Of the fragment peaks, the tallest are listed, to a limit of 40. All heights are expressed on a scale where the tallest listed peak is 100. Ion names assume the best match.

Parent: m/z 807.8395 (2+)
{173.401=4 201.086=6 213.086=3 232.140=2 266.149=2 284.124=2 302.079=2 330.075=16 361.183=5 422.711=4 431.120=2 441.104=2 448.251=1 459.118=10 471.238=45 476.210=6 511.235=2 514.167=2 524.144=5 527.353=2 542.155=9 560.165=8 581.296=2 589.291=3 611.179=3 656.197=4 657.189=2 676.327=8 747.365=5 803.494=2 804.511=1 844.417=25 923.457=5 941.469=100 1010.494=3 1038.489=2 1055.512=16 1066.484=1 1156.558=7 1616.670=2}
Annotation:
y2 +GR 232.14
y3 +E 361.18
y4 +D 476.21
y5 +I 589.29
y6 +S 676.33
y7 +A 747.37
y8 +P 844.42
y8++ 422.71
y9 +P 941.47
y9++ 471.24
y10 +N 1055.51
y11 +T 1156.56
b3 +C[Pyro-carbamidomethyl]DA 330.08
b4 +E 459.12
b5 +T 560.17
y9-H2O 923.46
y10-NH3 1038.49
b4-H2O 441.10
b5-H2O 542.16
b6-H2O 656.20
a3 302.08
a4 431.12
internal AE 201.09
internal PPA 266.15
internal PPASID 581.30
Peptide: C[Pyro-carbamidomethyl]DAETNPPASIDEGR
Probability correct: 70%
Not ruled out: another sequence or form - 30%
Measured neutral mass: 1613.664 Da

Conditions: The sample material stems from Ferrimicrobium acidiphilum DSM 19497. Sample details: run type: fraction series; strain: DSM 19497; material: cells; fraction: basic reverse phase fraction 12. The digest was prepared with trypsin. Setup: Orbitrap Fusion, HCD.